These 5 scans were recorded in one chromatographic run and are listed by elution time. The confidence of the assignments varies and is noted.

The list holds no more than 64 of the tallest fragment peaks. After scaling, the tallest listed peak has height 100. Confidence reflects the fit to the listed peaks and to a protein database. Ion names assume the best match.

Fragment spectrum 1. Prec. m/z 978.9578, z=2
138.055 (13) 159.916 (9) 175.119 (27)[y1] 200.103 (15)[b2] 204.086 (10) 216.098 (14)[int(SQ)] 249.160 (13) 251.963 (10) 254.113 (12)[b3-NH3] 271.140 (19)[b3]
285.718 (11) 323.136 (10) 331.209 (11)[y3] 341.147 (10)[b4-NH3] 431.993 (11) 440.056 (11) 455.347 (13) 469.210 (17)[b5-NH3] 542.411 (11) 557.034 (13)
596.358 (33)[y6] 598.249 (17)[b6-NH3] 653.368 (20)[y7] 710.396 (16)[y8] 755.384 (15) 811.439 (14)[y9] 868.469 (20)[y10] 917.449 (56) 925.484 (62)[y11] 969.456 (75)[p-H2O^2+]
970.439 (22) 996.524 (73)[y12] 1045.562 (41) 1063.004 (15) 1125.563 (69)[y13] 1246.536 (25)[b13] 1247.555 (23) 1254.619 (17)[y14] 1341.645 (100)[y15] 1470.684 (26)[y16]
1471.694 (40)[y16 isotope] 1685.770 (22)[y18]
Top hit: QAASQESEEAGGTGGPPAGVR selected as M+1 (fairly high)
Molecular formula: C78H126N26O33
Species: Homo sapiens

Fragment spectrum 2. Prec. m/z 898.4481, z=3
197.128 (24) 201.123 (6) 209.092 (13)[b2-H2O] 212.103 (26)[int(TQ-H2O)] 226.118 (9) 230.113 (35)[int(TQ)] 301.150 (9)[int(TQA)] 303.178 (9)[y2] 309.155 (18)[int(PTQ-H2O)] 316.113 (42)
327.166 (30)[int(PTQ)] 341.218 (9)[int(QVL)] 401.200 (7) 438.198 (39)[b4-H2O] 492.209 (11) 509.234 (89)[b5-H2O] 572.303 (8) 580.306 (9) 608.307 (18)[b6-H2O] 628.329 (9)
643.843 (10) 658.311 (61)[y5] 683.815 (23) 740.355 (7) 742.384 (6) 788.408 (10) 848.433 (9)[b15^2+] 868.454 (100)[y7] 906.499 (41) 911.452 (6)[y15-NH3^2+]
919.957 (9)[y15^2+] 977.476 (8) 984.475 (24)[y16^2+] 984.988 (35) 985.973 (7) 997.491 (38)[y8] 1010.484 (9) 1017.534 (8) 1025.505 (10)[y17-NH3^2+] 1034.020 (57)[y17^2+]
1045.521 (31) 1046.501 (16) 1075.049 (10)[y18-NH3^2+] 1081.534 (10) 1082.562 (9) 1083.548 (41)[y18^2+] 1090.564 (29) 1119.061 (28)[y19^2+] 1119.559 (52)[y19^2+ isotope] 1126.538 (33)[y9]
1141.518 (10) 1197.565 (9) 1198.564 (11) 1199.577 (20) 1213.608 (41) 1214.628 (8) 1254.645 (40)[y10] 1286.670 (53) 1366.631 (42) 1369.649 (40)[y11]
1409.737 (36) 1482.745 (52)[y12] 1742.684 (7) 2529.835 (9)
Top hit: EPTQAVVEEQVLDKEEPLPEEQR selected as M+1 (fairly high)
Molecular formula: C115H186N30O44
Species: Homo sapiens
Probable second peptide in the scan: AEDIPQMDDAFSQTVK [z=2] - b3 316.113, y9 1010.484, y10 1141.518, y12 1366.631

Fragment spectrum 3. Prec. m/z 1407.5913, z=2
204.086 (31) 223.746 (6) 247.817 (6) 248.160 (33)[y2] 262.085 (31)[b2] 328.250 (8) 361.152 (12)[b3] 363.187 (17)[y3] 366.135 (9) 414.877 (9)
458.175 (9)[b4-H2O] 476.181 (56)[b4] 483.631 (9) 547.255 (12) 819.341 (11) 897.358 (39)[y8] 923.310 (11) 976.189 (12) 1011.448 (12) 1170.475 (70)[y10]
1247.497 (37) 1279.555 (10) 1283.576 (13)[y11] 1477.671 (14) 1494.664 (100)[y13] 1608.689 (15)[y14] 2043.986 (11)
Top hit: TC[Carbamidomethyl]VDVNEC[Carbamidomethyl]DLNPNIC[Carbamidomethyl]LSGTC[Carbamidomethyl]EN[Deamidated]TK (fairly high)
Molecular formula: C110H180N32O46S4
Species: Homo sapiens

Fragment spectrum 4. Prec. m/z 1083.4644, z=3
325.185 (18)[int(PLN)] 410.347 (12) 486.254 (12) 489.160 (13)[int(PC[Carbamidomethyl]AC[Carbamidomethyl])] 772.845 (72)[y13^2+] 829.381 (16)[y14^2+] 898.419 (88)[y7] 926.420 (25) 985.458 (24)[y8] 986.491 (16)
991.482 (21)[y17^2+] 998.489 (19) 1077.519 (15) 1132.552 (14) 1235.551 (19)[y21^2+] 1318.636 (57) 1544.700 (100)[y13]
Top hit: GTSEDC[Carbamidomethyl]QPC[Carbamidomethyl]AC[Carbamidomethyl]PLNIPSNNFSPTC[Carbamidomethyl]HLDR selected as M+1 (low)

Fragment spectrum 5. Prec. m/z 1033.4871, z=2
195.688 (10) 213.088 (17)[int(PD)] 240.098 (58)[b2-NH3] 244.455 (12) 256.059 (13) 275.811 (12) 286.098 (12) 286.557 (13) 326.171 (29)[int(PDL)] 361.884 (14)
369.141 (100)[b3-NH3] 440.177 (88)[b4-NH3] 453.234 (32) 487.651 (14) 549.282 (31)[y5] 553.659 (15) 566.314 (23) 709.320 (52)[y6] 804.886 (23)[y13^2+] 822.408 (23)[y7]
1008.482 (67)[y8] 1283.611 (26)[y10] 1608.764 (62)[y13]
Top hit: QQEAPDLFQWLC[Carbamidomethyl]SDSLK selected as M+1 (medium) / Q[Deamidated]QEAPDLFQWLC[Carbamidomethyl]SDSLK (very low)
Species: Homo sapiens

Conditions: Sample source (organism): Homo sapiens. Label-free proteomics compared omental adipose tissue from individuals with gestational diabetes mellitus and individuals with normal glucose tolerance to find proteins linked to insulin resistance. Six patients per group were analysed, and follow-up knockdown work used 3T3-L1 adipocytes. Sample conditions: material: omental adipose tissue; method: label-free, Q Exactive. Proteolysis: trypsin. Precursors were fragmented using HCD.